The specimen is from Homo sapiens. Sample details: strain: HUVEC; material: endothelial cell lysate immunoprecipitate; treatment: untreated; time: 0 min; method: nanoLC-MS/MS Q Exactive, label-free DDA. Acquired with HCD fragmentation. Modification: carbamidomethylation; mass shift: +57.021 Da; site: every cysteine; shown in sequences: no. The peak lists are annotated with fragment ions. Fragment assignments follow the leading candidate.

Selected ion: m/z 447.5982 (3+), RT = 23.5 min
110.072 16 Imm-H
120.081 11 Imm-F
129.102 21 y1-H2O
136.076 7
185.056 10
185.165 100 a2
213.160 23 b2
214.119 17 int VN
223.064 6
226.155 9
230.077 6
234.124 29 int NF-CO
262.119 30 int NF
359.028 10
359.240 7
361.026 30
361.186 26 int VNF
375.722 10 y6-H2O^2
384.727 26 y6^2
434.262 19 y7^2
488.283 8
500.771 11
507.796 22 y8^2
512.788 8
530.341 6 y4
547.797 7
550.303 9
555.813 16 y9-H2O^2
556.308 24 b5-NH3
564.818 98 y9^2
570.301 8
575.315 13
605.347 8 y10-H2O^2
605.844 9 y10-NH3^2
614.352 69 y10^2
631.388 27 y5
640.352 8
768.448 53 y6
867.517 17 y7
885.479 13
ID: IVNFVHTNLRK - very high
Modifications: none
Molecular formula: C61H101N19O15
Mass error: +0.2 ppm
Matched intensity: 80%
Protein match: Large ribosomal subunit protein uL4 (RPL4, P36578)
Precursor neutral mass: 1339.773 Da